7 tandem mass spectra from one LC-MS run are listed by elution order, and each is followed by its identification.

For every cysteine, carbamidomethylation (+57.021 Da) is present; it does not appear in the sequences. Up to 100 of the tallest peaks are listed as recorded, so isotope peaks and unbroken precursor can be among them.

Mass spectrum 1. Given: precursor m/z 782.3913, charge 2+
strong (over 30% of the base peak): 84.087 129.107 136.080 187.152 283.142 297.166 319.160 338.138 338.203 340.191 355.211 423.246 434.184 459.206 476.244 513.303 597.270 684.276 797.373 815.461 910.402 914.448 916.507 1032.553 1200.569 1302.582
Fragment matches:
- 319.160: y3+ +GDK
- 434.184: y4+ +D
- 597.270: y5+ +Y
- 684.276: y6+ +S
- 797.373: y7+ +L
- 297.166: b3-H2O+
- 340.191: int. PEI
Top hit: KGEPEILLSYDGDK (0.90)

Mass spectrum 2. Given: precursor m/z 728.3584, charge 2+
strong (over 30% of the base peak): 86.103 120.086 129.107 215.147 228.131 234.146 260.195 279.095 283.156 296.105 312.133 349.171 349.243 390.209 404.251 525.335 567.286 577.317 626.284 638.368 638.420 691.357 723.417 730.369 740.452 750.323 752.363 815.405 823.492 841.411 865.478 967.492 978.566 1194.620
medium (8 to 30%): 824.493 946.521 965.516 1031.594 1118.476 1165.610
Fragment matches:
- 260.195: y2+ +IK
- 404.251: y4+ +SG
- 638.368: y6+ +AY
- 865.478: y8+ +LN
- 978.566: y9+ +L
- 1194.620: y11+ +DT
Top hit: M(ox)NDTLLNAYSGIK (0.90)

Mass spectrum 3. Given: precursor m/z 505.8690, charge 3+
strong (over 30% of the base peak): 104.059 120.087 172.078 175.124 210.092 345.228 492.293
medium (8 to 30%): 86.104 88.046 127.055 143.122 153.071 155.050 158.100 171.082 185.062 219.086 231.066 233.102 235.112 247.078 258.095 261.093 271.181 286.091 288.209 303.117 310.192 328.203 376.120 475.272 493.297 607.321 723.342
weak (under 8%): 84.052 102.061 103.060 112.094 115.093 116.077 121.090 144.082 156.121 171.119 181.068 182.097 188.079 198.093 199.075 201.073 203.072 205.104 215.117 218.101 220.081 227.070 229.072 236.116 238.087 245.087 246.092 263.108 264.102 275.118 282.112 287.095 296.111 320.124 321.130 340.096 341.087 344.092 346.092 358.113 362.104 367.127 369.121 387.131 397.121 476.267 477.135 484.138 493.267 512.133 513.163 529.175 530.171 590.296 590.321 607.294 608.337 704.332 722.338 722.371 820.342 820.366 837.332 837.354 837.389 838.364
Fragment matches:
- 175.124: y1+ +R
- 288.209: y2+ +L
- 345.228: y3+ +G
- 492.293: y4+ +F
- 607.321: y5+ +D
- 722.338: y6+ +D
- 837.389: y7+ +D
- 172.078: b2+ +GN
- 303.117: b3+ +M
- 158.100: y1-NH3+
- 271.181: y2-NH3+
- 328.203: y3-NH3+
- 475.272: y4-NH3+
- 590.296: y5-NH3+
- 704.332: y6-H2O+
- 820.342: y7-NH3+
- 155.050: b2-NH3+
- 286.091: b3-NH3+
- 529.175: b5-H2O+
- 530.171: b5-NH3+
- 144.082: a2+
- 275.118: a3+
- 143.122: int. GL-CO
- 171.119: int. GL
- 203.072: int. DD-CO
- 205.104: int. FG
- 218.101: int. NM-CO
- 219.086: int. DM-CO
- 231.066: int. DD
- 233.102: int. ME-CO
- 235.112: int. DF-CO
- 246.092: int. NM
- 247.078: int. DM
- 261.093: int. ME
- 263.108: int. DF
- 320.124: int. DFG
- 346.092: int. DDD
- 358.113: int. MED-H2O
- 362.104: int. DMD
- 376.120: int. MED
- 477.135: int. DMDD
- 236.116: int. DF-CO isotope
- 287.095: b3-NH3+ isotope
- 476.267: y4-NH3+ isotope
- 493.297: y4+ isotope
- 723.342: y6+ isotope
Top hit: GNMEDMDDDFGLR isolated at M+1 (0.90)

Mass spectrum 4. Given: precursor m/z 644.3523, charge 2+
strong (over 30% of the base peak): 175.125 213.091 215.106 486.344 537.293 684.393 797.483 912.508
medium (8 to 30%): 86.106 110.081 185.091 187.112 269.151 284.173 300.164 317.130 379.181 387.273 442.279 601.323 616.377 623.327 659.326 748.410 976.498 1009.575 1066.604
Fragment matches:
- 175.125: y1+ +R
- 387.273: y3+ +VL
- 486.344: y4+ +V
- 748.410: y6+ +M(ox)D
- 976.498: y8+ +DI
- 537.293: y9++ +P
- 1009.575: y9-CH4SO+
Top hit: ITPDIM(ox)DVVLR (0.99)

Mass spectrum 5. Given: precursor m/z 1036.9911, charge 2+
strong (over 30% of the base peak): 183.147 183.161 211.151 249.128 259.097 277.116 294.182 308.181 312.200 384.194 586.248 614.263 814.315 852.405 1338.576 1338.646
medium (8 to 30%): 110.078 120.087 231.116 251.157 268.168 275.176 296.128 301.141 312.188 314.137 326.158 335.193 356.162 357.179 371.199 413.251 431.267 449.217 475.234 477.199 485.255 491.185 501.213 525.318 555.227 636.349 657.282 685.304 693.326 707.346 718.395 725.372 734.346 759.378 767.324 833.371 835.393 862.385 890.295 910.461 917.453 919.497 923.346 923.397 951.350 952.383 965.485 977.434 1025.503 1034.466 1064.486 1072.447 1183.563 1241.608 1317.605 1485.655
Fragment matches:
- 275.176: y3+ +AGK
- 525.318: y5+ +HL
- 725.372: y7+ +AE
- 1025.503: y9+ +YH
- 1241.608: y11+ +SE
- 1338.646: y12+ +P
- 1485.655: y13+ +F
- 277.116: b2+ +EF
- 636.349: y6-H2O+
- 734.346: y13-H2O++
- 259.097: b2-H2O+
- 356.162: b3-H2O+
- 249.128: a2+
Top hit: EFPLTFPSEYHAEHLAGK (0.90)

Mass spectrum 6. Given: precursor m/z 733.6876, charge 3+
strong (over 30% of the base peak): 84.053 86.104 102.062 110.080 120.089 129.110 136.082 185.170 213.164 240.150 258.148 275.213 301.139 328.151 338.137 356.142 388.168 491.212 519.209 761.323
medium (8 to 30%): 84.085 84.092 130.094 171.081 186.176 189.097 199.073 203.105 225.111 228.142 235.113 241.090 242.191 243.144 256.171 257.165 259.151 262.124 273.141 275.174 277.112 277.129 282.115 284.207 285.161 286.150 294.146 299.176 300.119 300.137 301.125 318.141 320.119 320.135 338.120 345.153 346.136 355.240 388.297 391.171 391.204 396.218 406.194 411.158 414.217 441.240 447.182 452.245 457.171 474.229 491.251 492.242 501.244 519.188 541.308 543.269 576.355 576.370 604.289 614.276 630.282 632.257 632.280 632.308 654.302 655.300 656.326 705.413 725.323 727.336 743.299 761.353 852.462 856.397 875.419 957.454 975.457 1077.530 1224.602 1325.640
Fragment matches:
- 275.213: y2+ +KK
- 388.297: y3+ +I
- 576.370: y5+ +ST
- 705.413: y6+ +E
- 852.462: y7+ +F
- 1224.602: y10+ +EEN
- 1325.640: y11+ +T
- 356.142: b3+ +MSH
- 519.209: b4+ +Y
- 632.280: b5+ +I
- 761.323: b6+ +E
- 975.457: b8+ +LT
- 1077.530: y9-H2O+
- 604.289: y10-NH3++
- 654.302: y11-H2O++
- 338.120: b3-H2O+
- 614.276: b5-H2O+
- 743.299: b6-H2O+
- 856.397: b7-H2O+
- 957.454: b8-H2O+
- 328.151: a3+
- 491.212: a4+
- 406.194: int. YIE
- 414.217: int. HYI
- 501.244: int. SHYI
Top hit: MSHYIELTEENFESTIKK (0.99)

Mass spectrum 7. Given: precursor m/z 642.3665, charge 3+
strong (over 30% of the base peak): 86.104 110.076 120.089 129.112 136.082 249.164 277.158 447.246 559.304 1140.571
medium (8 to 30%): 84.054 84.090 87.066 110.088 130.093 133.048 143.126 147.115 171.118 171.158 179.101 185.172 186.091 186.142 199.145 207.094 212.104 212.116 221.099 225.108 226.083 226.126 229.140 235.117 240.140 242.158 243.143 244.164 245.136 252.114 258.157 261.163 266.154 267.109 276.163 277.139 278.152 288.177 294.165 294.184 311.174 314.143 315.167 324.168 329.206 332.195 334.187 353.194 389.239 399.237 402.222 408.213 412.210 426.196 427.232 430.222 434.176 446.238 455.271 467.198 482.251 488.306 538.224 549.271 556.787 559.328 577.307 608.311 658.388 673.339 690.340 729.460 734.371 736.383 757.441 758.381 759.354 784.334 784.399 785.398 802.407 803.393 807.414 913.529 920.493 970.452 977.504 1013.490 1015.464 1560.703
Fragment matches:
- 147.115: y1+ +K
- 276.163: y2+ +E
- 389.239: y3+ +L
- 488.306: y4+ +V
- 559.328: y5+ +A
- 729.460: y7+ +GI
- 277.158: b2+ +IY
- 334.187: b3+ +G
- 447.246: b4+ +L
- 130.093: y1-NH3+
- 258.157: y2-H2O+
- 249.164: a2+
Top hit: IYGLVSHNQAIGIAVLEK (0.90)
Looks chimeric with: HRPFYTPNVDCGDFVVVINANK (4+, m/z 641.32): y2+ 261.163, y3+ 332.195, y4+ 446.238, y6+ 658.388, b6+ 802.407

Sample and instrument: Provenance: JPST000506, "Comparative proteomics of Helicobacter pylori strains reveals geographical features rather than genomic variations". The sample: organism: Helicobacter pylori. The proteins had been digested by trypsin.